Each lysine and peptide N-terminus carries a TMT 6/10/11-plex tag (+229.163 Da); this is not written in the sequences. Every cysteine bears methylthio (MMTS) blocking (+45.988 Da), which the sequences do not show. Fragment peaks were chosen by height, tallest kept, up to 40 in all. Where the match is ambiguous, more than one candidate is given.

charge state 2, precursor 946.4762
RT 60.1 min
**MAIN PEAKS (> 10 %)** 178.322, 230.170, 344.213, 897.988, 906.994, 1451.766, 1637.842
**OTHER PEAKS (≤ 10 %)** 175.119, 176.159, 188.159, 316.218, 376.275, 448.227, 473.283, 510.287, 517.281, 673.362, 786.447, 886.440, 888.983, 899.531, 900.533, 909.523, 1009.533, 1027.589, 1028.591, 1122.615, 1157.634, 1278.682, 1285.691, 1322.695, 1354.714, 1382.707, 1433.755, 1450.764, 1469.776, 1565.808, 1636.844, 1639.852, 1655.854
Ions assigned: 344.213: b1; 230.170: tag ion; 316.218: a1; 1450.764: y13-H3PO4; 473.283: y4; 673.362: y6; 175.119: y1; 510.287: b3-H3PO4; 900.533: y8 13C; 786.447: y7; 899.531: y8; 1027.589: y9
Putative peptide: NPS(ph)QEQLIAELQGR
Conf.: 0.99
Error: -1.3 ppm | Backbone bonds with an ion: 7 of 13 | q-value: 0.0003 | Protein match: Paxillin (Pxn, A0A1D5RMM8) | Precursor neutral mass: 1890.938 Da | Order not shown by the fragments: P2-E5, A9-E10, L11-G13

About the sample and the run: The sample under study is from Mus musculus. Recorded for this sample: strain: C57BL/6J; material: quadriceps muscle; extract: TiO2 phosphopeptide enrichment (acetyl-lysine flow-through); sex: female; mixed groups: young, aged, aged + Corylin, pooled reference. Proteolysis was carried out with trypsin. Measurements were performed with Orbitrap Fusion Lumos as the instrument.